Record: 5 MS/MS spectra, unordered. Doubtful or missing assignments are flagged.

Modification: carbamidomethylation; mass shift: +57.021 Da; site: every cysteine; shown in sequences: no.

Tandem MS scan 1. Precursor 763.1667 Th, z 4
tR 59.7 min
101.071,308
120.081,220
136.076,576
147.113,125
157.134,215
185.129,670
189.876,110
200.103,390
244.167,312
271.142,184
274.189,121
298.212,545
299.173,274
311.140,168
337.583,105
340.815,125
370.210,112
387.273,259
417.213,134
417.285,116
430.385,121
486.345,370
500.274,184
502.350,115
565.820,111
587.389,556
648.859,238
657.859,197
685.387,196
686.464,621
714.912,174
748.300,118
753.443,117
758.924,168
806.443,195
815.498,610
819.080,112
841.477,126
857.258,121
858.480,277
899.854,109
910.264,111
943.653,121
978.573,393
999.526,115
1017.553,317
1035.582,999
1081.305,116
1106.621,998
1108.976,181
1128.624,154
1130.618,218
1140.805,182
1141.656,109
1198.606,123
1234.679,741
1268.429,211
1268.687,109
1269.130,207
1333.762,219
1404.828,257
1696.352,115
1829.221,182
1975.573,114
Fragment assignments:
1035.582: y_9
1106.621: y_10
1234.679: y_11
185.129: b_2
686.464: y_6
815.498: y_7
136.076: immonium Y
587.389: y_5
298.212: b_3
978.573: y_8
200.103: int AQ
486.345: y_4
1017.553: b_11
101.071: immonium Q
299.173: int QAV
387.273: y_3
120.081: immonium F
1333.762: y_12
1130.618: b_12
157.134: a_2
271.142: int AQA
274.189: y_2
999.526: b_11-H2O
370.210: int AQAV
Proposed sequence: IAIFGATGQTGLTTLAQAVQAGYEVTVLVR as its M+1 isotope (toss-up, 50%); else IAIFGATGQTGLTTLAQ(+0.98)AVQAGYEVTVLVR (toss-up, 40%)
The 1 Da shift has two readings: isotope or deamidation.

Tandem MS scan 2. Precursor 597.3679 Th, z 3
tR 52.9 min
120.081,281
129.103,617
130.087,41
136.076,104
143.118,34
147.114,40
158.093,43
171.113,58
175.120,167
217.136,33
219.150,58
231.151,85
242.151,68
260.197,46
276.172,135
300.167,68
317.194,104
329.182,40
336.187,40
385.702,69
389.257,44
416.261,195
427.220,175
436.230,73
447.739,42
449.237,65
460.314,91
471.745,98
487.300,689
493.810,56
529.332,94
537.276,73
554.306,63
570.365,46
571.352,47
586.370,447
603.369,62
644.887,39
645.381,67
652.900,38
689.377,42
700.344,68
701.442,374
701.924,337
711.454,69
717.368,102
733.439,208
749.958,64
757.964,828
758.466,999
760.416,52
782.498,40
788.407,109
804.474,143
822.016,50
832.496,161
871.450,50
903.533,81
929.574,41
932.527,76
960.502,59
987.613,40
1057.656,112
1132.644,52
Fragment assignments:
758.466: y_14^2+ iso1
757.964: y_14^2+
487.300: y_5
586.370: y_6
120.081: immonium F
733.439: y_7
416.261: y_4
175.120: y_1
804.474: y_8
276.172: b_2
1057.656: b_9
317.194: y_3
529.332: b_9^2+
932.527: y_9
242.151: int LQ
300.167: y_3-NH3
171.113: int VA
493.810: b_8^2+
1132.644: y_11
822.016: y_15^2+
389.257: b_3
158.093: y_1-NH3
329.182: int SLQ
644.887: y_12^2+
143.118: int VA-CO
Proposed sequence: FKILRSLQAFVAVAAR (near certain, 99%)

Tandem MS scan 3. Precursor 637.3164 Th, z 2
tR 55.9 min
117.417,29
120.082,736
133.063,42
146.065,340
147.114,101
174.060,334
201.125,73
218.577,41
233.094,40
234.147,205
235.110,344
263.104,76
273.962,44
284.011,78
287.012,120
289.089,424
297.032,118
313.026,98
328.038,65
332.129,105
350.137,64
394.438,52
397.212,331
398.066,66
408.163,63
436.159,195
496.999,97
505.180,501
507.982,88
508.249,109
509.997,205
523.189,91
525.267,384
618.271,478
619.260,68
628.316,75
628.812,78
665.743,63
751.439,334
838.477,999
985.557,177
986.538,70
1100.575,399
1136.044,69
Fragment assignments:
838.477: y_7
120.082: immonium F
505.180: b_4-H2O
618.271: b_5-H2O
289.089: b_2
1100.575: y_9
525.267: y_4
235.110: int FS
146.065: a_1
751.439: y_6
174.060: b_1
397.212: y_3
234.147: y_2
436.159: b_3
985.557: y_8
508.249: y_4-NH3
332.129: int DFS-H2O
147.114: y_1
523.189: b_4
628.812: p-NH3^2+
263.104: int DF
628.316: p-H2O^2+
201.125: int SI
350.137: int DFS
408.163: a_3
Proposed sequence: (+42.01)-MDFSIIQYSK (near certain, 99%)

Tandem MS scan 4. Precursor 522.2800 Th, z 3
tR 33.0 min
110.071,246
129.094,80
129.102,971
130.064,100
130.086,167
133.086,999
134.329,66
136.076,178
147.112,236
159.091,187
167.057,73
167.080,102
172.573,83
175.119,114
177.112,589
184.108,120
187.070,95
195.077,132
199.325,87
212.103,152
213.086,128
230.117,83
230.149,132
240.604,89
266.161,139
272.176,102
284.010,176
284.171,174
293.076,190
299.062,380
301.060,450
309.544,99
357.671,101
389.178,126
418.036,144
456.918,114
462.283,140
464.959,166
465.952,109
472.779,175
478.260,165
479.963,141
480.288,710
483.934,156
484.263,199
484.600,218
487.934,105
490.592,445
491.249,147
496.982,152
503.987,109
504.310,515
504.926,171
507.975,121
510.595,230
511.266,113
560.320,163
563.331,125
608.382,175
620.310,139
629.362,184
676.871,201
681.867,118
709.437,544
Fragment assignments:
129.102: y_1-H2O
480.288: y_4
709.437: y_6
110.071: immonium H
147.112: y_1
676.871: y_11^2+
159.091: immonium W
608.382: y_5
284.171: y_2
130.086: y_1-NH3
560.320: y_9-NH3^2+
483.934: y_12^3+
212.103: b_2
462.283: y_4-H2O
266.161: y_2-H2O
195.077: b_2-NH3
184.108: a_2
Proposed sequence: NPDTQWITKPVHK as its M+1 isotope (very likely, 90%)

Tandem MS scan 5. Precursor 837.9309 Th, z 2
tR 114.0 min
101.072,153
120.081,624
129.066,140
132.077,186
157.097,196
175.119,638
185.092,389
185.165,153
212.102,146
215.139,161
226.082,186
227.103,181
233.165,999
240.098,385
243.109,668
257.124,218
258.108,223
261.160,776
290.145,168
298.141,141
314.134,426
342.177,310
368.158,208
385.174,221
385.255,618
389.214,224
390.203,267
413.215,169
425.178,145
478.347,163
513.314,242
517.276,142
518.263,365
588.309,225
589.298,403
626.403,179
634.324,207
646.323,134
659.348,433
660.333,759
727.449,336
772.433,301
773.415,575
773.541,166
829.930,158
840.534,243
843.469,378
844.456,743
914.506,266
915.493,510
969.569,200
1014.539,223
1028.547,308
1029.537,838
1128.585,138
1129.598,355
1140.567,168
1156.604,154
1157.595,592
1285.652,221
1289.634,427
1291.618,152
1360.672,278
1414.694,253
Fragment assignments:
233.165: a_2
1029.537: y_10
261.160: b_2
660.333: y_6
844.456: y_8
243.109: int QN
175.119: y_1
120.081: immonium F
1157.595: b_11
773.415: y_7
915.493: y_9
589.298: y_5
240.098: int EQ-H2O
518.263: b_4
1129.598: a_11
390.203: b_3
1414.694: y_13
389.214: y_3
258.108: int EQ
1285.652: y_12
257.124: int QQ
634.324: y_12-H2O^2+
290.145: y_2
1140.567: b_11-NH3
101.072: immonium Q
646.323: b_5
Proposed sequence: FLEQQNAALAAEVN(+0.98)R (near certain, 99%)

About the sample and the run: Species: Homo sapiens. Proteins were digested with trypsin. Fragmentation: HCD.